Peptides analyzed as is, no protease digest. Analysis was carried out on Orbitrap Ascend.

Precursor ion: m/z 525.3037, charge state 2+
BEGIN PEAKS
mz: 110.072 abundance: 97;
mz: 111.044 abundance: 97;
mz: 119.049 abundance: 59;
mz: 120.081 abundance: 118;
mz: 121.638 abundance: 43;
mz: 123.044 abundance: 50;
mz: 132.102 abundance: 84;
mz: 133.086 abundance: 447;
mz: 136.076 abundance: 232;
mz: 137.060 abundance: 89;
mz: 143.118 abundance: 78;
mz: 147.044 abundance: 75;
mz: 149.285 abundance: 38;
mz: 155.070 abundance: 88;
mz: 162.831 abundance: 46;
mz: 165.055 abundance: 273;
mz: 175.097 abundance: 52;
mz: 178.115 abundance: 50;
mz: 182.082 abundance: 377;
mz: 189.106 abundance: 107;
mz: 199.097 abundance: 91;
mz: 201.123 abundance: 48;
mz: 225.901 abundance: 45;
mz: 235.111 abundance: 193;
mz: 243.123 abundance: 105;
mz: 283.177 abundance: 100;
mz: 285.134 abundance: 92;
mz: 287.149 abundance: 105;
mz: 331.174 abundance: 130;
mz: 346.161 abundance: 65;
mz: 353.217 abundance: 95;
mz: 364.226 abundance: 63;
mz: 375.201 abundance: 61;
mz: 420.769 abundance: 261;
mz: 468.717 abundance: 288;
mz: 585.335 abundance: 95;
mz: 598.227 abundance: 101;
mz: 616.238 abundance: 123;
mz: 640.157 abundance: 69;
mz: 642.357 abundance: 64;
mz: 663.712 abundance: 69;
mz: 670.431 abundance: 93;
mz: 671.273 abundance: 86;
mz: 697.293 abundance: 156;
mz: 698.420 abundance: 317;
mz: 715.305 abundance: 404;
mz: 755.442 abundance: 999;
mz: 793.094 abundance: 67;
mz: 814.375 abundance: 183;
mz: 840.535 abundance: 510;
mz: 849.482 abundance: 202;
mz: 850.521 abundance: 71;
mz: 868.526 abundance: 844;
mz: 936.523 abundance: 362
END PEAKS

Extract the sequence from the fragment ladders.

Since the precursor at m/z 525.3037 has charge 2+, its neutral mass is 1048.593 Da.

y-ion ladder, read starting at the C-terminus, from H2O plus a proton (19.018):
y1 182.082: +163.064 = Y
y? 849.482: +667.400 = a gap, left open
y? 936.523: +87.041 = S
Subtract the last y ion from the whole peptide (MH+): 113.08 = L/I

The b series is read from the N-terminus and starts from a proton (1.007):
b2 201.123: +200.116 = a gap that fits L/I + S, or T + V (order open)
b? 585.335: +384.212 = a gap, left open
b? 698.420: +113.085 = L/I
b? 755.442: +57.022 = G
b? 868.526: +113.084 = L/I
End of the b ladder to MH+ - H2O: 163.06 = Y

That gives LS{384.212}LGLY; these steps do not settle the rest. Any L could be I.

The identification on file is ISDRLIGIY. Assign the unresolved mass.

The gap of 384.212 is DRL, calculated 384.212.
Total: 1048.592 Da calculated, 1048.593 Da from the precursor.

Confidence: 99%
Marked peaks: 136.076: imm(Y), 182.082: y1, 201.123: b2, 585.335: b5, 698.420: b6, 755.442: b7, 840.535: a8, 849.482: y7, 850.521: b8-H2O, 868.526: b8, 936.523: y8